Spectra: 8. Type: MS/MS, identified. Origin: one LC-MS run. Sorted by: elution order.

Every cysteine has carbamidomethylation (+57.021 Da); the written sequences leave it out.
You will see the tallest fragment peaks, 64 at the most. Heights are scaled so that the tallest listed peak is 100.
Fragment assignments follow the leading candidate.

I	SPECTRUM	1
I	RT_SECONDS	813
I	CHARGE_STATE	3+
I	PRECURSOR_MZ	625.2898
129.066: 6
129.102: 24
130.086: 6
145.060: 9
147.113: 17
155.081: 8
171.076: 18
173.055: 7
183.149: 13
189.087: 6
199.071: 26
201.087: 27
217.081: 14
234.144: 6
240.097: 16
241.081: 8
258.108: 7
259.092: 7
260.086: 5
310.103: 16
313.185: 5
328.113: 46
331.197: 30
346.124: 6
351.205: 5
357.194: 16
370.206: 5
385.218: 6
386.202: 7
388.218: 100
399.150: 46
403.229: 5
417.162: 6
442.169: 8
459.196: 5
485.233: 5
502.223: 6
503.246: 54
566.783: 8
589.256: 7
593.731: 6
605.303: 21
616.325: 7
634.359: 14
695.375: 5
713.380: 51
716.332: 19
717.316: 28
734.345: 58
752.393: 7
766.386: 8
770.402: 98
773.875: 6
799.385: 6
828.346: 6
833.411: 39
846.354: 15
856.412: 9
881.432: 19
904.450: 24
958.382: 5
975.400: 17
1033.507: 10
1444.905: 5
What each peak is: 147.113 is y1 +K; 234.144 is y2 +S; 331.197 is y3 +P; 388.218 is y4 +G; 503.246 is y5 +D; 616.325 is y6 +I; 713.380 is y7 +P; 357.194 is y7++; 770.402 is y8 +G; 173.055 is b2 +DG; 260.086 is b3 +S; 502.223 is b5 +NK; 589.256 is b6 +S; 717.316 is b8 +GA; 846.354 is b9 +E; 975.400 is b10 +E; 129.102 is y1-H2O; 130.086 is y1-NH3; 313.185 is y3-H2O; 370.206 is y4-H2O; 485.233 is y5-H2O; 695.375 is y7-H2O; 752.393 is y8-H2O; 881.432 is y9-NH3; 828.346 is b9-H2O; 145.060 is a2; 129.066 is int. GA; 155.081 is int. GP; 201.087 is int. AE; 240.097 is int. EQ-H2O; 241.081 is int. EE-H2O; 258.108 is int. EQ; 259.092 is int. EE
Peptide: DGSNKSGAEEQGPIDGPSK selected as M+1
Confidence in the match: 90%
Bond coverage: 15 of 18 | Precursor neutral mass: 1872.848 Da (M+1 peak)

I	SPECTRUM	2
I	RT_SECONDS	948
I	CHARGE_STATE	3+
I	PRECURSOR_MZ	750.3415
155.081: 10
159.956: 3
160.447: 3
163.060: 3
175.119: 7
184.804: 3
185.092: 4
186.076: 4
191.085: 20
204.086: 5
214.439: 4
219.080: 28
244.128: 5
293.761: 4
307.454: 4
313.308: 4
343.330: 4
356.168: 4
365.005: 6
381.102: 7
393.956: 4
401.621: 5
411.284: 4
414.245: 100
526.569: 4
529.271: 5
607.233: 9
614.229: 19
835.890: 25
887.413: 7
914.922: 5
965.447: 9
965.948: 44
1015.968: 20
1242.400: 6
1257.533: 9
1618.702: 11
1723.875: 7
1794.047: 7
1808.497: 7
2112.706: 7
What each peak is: 175.119 is y1 +R; 414.245 is y4 +PAA; 529.271 is y5 +D; 887.413 is y9; 835.890 is y17++; 914.922 is y19++ +GT; 965.447 is y20++ +T; 1015.968 is y21++ +T; 219.080 is b2 +M(+15.99)A; 155.081 is b2-CH4SO; 191.085 is a2; 244.128 is int. AAT
Peptide: M(+15.99)ATTGTPTADRGDAAATDDPAAR
Confidence in the match: 90%
Bond coverage: 8 of 22 | Precursor neutral mass: 2248.003 Da

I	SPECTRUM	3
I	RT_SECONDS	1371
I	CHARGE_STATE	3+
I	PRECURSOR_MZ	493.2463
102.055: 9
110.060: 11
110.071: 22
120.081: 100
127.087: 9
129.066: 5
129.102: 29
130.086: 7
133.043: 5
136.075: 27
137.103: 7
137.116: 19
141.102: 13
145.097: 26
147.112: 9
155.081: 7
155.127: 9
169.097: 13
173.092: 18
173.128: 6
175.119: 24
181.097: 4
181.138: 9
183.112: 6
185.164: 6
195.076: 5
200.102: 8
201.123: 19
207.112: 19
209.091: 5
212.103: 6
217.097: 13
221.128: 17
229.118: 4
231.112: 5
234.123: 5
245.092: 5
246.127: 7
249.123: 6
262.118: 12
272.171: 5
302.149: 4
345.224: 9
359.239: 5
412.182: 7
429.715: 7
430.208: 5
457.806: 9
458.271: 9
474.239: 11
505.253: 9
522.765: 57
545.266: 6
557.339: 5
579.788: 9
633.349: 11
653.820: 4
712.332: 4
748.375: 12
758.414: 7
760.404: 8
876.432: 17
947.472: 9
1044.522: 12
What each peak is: 175.119 is y1 +R; 345.224 is y3 +GI; 505.253 is y4 +C; 633.349 is y5 +K; 748.375 is y6 +D; 876.432 is y7 +Q; 947.472 is y8 +A; 474.239 is y8++; 1044.522 is y9 +P; 522.765 is y9++; 579.788 is y10++ +N; 173.092 is b2 +AT; 429.715 is y7-H2O++; 430.208 is y7-NH3++; 155.081 is b2-H2O; 302.149 is b3-H2O; 712.332 is b7-H2O; 145.097 is a2; 141.102 is int. PA-CO; 169.097 is int. PA; 200.102 is int. AQ; 212.103 is int. NP; 221.128 is int. TF-CO; 231.112 is int. TF-H2O; 234.123 is int. FN-CO; 249.123 is int. TF; 262.118 is int. FN; 412.182 is int. PAQD; 120.081 is Imm-F; 133.043 is Imm-C(cam)
Peptide: ATFNPAQDKCGIR
Confidence in the match: 99%
Bond coverage: 10 of 12 | Precursor neutral mass: 1476.717 Da

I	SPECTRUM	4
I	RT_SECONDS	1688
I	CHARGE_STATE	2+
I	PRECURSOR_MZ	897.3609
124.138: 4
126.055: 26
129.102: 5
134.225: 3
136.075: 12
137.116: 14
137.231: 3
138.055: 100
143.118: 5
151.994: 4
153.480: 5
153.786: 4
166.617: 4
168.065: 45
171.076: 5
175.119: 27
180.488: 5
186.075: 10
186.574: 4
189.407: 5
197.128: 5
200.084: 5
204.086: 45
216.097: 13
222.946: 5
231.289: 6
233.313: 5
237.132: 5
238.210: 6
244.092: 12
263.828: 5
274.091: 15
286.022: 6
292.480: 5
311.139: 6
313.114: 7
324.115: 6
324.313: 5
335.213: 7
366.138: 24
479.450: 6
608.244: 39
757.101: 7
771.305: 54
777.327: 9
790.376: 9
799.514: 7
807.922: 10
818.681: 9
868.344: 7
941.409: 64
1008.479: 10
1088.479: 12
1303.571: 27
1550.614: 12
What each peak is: 175.119 is y1 +R; 608.244 is y5; 771.305 is y6 +Y; 941.409 is y8 +GI; 1088.479 is y9 +F; 1303.571 is y12 +GGT; 1550.614 is y14 +SC; 244.092 is b2 +NE; 313.114 is b3-H2O; 216.097 is a2; 136.075 is Imm-Y
Peptide: NESCGGTFGIYGTCDR
Confidence in the match: 90%
Bond coverage: 7 of 15 | Precursor neutral mass: 1792.707 Da

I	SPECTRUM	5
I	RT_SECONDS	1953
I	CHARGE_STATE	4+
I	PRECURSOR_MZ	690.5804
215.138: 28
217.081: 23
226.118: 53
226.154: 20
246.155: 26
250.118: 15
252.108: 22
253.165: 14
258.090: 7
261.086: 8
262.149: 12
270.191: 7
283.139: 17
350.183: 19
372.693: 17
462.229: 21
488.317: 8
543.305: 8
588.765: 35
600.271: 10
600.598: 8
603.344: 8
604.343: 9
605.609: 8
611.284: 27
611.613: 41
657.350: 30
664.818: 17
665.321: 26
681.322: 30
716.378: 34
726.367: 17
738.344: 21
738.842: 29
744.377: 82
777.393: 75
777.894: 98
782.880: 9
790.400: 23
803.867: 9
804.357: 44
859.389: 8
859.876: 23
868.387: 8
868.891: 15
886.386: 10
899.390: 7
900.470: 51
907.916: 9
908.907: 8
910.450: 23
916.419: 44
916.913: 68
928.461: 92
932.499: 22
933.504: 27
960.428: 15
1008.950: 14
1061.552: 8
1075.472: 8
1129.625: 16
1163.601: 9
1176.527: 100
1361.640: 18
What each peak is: 604.343 is y5; 790.400 is y7 +GE; 1176.527 is y10 +PCE; 588.765 is y10++; 1361.640 is y12 +GK; 681.322 is y12++; 738.344 is y13++ +N; 803.867 is y14++ +M; 916.419 is y16++ +PQ; 611.284 is y16+++; 270.191 is b2 +IR; 543.305 is b4 +LC; 657.350 is b5 +N; 744.377 is b6 +S; 372.693 is b6++; 928.461 is b8 +PS; 859.389 is y15-NH3++; 907.916 is y16-NH3++; 253.165 is b2-NH3; 726.367 is b6-H2O; 910.450 is b8-H2O; 716.378 is a6; 900.470 is a8; 611.613 is y16+++ isotope; 738.842 is y13++ isotope; 916.913 is y16++ isotope
Peptide: IRLCNSPSPQMNGKPCEGEARETK
Confidence in the match: 90%
Bond coverage: 11 of 23 | Precursor neutral mass: 2758.292 Da

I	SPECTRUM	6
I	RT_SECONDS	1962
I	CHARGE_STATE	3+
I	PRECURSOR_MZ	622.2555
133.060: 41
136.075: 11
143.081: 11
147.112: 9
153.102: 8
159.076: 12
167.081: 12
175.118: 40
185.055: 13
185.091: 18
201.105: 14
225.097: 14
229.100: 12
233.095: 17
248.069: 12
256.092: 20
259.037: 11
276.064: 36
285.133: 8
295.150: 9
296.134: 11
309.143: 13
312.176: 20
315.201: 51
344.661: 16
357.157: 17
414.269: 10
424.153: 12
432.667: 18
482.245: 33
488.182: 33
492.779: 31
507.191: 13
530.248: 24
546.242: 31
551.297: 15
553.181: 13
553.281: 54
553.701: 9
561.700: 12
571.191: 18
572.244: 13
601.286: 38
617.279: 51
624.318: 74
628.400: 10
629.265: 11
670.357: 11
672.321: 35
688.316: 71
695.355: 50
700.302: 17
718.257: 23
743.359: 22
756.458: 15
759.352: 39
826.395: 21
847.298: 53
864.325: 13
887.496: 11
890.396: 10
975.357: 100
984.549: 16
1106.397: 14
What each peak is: 175.118 is y1 +R; 312.176 is y2 +H; 546.242 is y4 +SM(+15.99); 617.279 is y5 +A; 309.143 is y5++; 688.316 is y6 +A; 344.661 is y6++; 759.352 is y7 +A; 890.396 is y8 +M; 276.064 is b2 +DC; 571.191 is b5 +ASH; 718.257 is b6 +F; 847.298 is b7 +E; 424.153 is b7++; 975.357 is b8 +Q; 488.182 is b8++; 1106.397 is b9 +M; 553.701 is b9++; 295.150 is y2-NH3; 482.245 is y4-CH4SO; 553.281 is y5-CH4SO; 624.318 is y6-CH4SO; 695.355 is y7-CH4SO; 826.395 is y8-CH4SO; 553.181 is b5-H2O; 248.069 is a2; 143.081 is int. AA; 159.076 is int. AS; 225.097 is int. SH; 285.133 is int. HF; 296.134 is int. ASH
Peptide: DCASHFEQMAAASM(+15.99)HR
Confidence in the match: 99%
Bond coverage: 11 of 15 | Precursor neutral mass: 1863.745 Da

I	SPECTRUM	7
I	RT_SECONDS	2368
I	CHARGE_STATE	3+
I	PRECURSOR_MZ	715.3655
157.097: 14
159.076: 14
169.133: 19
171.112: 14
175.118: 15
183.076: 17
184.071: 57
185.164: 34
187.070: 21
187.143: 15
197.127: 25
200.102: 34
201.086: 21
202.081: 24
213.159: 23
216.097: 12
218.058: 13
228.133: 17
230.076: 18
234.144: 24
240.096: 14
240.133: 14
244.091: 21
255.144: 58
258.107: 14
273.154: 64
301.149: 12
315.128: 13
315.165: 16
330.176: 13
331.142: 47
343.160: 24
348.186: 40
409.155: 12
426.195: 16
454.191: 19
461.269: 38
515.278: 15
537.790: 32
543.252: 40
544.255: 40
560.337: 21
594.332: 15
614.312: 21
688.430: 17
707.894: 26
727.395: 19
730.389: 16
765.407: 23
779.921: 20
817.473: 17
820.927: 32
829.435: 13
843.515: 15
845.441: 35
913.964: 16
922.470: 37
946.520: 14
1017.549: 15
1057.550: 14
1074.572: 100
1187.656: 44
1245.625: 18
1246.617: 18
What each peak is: 234.144 is y2 +SK; 348.186 is y3 +N; 461.269 is y4 +I; 560.337 is y5 +V; 688.430 is y6 +K; 817.473 is y7 +E; 946.520 is y8 +E; 1017.549 is y9 +A; 1074.572 is y10 +G; 537.790 is y10++; 1187.656 is y11 +I; 594.332 is y11++; 707.894 is y14++ +GGL; 765.407 is y15++ +D; 829.435 is y16++ +Q; 922.470 is y18++ +GE; 202.081 is b3 +GSG; 301.149 is b4 +V; 330.176 is y3-H2O; 1057.550 is y10-NH3; 820.927 is y16-NH3++; 184.071 is b3-H2O; 273.154 is a4; 157.097 is int. GV; 159.076 is int. GE-CO; 171.112 is int. GL; 183.076 is int. AE-H2O; 185.164 is int. VI-CO; 187.070 is int. GE; 201.086 is int. AE; 213.159 is int. VI; 216.097 is int. QD-CO; 228.133 is int. IN; 230.076 is int. DGG; 240.096 is int. EQ-H2O; 244.091 is int. QD; 258.107 is int. EQ; 315.128 is int. GEQ; 315.165 is int. INS; 343.160 is int. GVGE
Peptide: GSGVGEQDGGLIGAEEKVINSK
Confidence in the match: 99%
Bond coverage: 15 of 21 | Precursor neutral mass: 2143.075 Da

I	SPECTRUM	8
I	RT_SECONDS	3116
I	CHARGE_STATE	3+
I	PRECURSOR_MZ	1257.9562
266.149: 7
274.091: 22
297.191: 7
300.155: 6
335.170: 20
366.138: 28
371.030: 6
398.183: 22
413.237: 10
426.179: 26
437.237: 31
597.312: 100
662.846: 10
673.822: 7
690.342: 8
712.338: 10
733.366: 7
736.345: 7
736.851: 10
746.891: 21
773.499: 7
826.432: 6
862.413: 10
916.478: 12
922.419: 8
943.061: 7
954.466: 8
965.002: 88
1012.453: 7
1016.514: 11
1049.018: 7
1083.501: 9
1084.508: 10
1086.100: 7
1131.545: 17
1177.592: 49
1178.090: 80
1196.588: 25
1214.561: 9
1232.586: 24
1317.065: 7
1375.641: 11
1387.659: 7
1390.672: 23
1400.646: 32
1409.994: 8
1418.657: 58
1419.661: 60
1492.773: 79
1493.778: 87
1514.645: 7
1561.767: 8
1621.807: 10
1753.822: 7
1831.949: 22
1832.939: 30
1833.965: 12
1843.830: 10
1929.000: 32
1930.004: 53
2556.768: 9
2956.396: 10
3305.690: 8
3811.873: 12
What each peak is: 597.312 is y5; 712.338 is y6 +D; 954.466 is y8 +EI; 1083.501 is y9 +E; 1196.588 is y10 +L; 662.846 is y11++ +K; 1492.773 is y13 +PA; 746.891 is y13++; 1621.807 is y14 +E; 1831.949 is y16 +PL; 916.478 is y16++; 1929.000 is y17 +P; 965.002 is y17++; 1177.592 is y21++; 413.237 is b4; 1016.514 is b9; 1131.545 is b10 +D; 1232.586 is b11 +T; 1418.657 is b12 +W; 1843.830 is b16; 922.419 is b16++; 1400.646 is b12-H2O; 1390.672 is a12; 266.149 is int. PPA; 297.191 is int. PAK; 300.155 is int. IDA; 426.179 is int. PPAC; 437.237 is int. PPLE; 1084.508 is y9 isotope; 1178.090 is y21++ isotope; 1419.661 is b12 isotope; 1493.778 is y13 isotope; 1832.939 is y16 isotope; 1930.004 is y17 isotope
Peptide: LIDALESHHDTWPPACPPLEPAKLEEIDGFFAR
Confidence in the match: 90%
Bond coverage: 15 of 32 | Precursor neutral mass: 3770.847 Da

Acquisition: Species sampled: Homo sapiens. Sample details: strain: MDA-MB-231; material: conditioned medium (secretome); method: SILAC, Q Exactive. The digest was prepared with trypsin. Fragmentation mode: HCD.